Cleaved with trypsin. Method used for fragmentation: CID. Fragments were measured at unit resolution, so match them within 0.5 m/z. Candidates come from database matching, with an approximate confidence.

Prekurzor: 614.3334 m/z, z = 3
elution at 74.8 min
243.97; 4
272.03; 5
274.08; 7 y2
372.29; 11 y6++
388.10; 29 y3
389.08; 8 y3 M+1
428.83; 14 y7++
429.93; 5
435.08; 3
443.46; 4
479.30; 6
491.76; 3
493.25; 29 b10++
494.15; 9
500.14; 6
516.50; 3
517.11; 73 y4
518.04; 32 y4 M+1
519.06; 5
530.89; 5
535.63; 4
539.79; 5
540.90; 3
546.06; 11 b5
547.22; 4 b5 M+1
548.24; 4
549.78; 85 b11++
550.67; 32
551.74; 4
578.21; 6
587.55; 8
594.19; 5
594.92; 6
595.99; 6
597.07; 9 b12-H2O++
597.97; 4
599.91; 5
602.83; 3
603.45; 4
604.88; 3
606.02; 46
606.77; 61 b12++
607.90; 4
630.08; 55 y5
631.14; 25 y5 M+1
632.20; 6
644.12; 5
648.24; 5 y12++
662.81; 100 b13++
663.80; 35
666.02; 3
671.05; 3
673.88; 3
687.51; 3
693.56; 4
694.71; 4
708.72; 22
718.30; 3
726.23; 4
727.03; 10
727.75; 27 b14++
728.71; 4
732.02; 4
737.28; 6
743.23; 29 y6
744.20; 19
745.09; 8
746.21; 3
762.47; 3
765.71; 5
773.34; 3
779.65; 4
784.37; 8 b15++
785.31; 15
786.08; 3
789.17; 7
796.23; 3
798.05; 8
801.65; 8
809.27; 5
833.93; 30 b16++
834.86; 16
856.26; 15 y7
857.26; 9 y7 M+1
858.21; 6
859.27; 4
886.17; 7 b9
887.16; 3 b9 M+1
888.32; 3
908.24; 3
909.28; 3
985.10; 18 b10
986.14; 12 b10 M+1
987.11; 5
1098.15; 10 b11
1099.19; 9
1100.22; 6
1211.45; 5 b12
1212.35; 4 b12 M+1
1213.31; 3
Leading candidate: M[Oxidation]VADLPEGGVLLLENVR
Confidence: high
Modified residues: oxidation on M1; Monoisotopic mass: 1839.9764 Da; Mass error: +1.1 ppm; Explained intensity: 61%; Bonds covered: 9 of 16